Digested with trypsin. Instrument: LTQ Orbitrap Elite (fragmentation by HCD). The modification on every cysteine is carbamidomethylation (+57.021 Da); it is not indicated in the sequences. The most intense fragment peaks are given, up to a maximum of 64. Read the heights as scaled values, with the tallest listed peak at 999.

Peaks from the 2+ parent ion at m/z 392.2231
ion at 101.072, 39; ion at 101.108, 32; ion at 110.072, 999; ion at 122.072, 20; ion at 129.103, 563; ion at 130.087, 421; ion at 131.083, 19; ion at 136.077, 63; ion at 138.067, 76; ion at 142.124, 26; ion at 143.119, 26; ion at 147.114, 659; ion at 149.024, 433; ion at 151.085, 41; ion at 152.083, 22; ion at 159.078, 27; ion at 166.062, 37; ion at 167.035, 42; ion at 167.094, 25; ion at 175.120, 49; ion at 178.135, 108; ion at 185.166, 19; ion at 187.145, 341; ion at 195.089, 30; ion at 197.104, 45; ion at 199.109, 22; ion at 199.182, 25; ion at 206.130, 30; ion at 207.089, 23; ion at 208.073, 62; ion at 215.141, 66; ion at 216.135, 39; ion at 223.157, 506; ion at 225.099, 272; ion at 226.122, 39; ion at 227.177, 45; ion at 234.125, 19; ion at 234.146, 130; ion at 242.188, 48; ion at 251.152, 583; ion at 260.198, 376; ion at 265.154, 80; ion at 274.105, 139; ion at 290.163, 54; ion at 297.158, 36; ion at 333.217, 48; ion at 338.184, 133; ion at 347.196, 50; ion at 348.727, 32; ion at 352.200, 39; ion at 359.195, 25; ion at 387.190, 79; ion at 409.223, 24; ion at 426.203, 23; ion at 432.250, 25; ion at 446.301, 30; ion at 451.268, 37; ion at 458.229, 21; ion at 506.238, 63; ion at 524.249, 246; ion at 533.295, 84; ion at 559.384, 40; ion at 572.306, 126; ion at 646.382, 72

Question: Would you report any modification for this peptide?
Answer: No, none.

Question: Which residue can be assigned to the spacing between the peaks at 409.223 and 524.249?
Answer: That is a gap of 115.026, so it matches aspartate (D) (residue mass 115.027).

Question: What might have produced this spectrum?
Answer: HLTGDIK
P(correct): 99%
Not ruled out: none found

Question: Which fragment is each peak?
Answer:
110.07	immonium H
147.11	y1
251.15	b2
129.10	y1-18
223.16	a2
130.09	y1-17
260.20	y2
187.15	LT-28 internal
524.25	b5
274.11	TGD internal
533.30	y5
387.19	LTGD internal
646.38	y6
215.14	LT internal
506.24	b5-18
242.19	y2-18
352.20	b3
101.11	immonium K
159.08	TG internal
432.25	y4
409.22	b4
131.08	TG-28 internal

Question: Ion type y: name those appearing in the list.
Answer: y1, y2, y4, y5 and y6.

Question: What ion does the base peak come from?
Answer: Peak m/z 110.072 -> immonium H: the immonium ion of histidine.

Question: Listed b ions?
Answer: b2, b3, b4 and b5.